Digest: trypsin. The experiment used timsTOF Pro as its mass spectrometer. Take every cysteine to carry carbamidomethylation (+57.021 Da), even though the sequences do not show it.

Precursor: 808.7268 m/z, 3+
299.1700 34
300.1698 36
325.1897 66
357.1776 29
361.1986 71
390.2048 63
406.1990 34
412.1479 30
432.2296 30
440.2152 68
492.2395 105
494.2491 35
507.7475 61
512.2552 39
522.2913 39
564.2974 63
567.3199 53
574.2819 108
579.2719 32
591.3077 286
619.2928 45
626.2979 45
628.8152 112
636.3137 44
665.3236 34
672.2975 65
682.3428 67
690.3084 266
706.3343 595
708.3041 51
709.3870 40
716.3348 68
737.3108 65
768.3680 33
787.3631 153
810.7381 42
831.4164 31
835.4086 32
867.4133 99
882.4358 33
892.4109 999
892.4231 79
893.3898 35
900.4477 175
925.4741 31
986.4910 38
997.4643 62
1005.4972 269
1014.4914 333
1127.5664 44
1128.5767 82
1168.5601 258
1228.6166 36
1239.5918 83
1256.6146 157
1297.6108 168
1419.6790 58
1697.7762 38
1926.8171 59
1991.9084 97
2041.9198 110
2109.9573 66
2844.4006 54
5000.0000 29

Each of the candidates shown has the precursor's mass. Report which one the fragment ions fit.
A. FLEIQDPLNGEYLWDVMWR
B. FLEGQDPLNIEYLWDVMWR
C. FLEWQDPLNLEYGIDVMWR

FLEGQDPLNIEYLWDVMWR, listed as B. Matched b and y ions: 12 for A, 16 for B and 7 for C.

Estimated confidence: 99%
Peak identities: y(6) (892.4109), y(5) (706.3343), b(9) (1014.4914), y(4) (591.3077), y(7) (1005.4972), b(6) (690.3084), y(8) (1168.5601), b(8) (900.4477), y(9) (1297.6108), b(11) (1256.6146), b(7) (787.3631), y(4)-NH3 (574.2819), y(3) (492.2395), b(11)-NH3 (1239.5918), y(2) (361.1986), int DPLN (440.2152), int PLN (325.1897), b(6)-H2O (672.2975), b(3) (390.2048), b(9)-NH3 (997.4643), b(12) (1419.6790), b(10) (1127.5664), a(9) (986.4910), int LW (300.1698), a(11) (1228.6166), y(7)-H2O^2+ (494.2491), int IEY (406.1990), b(8)-H2O (882.4358), int NIE (357.1776)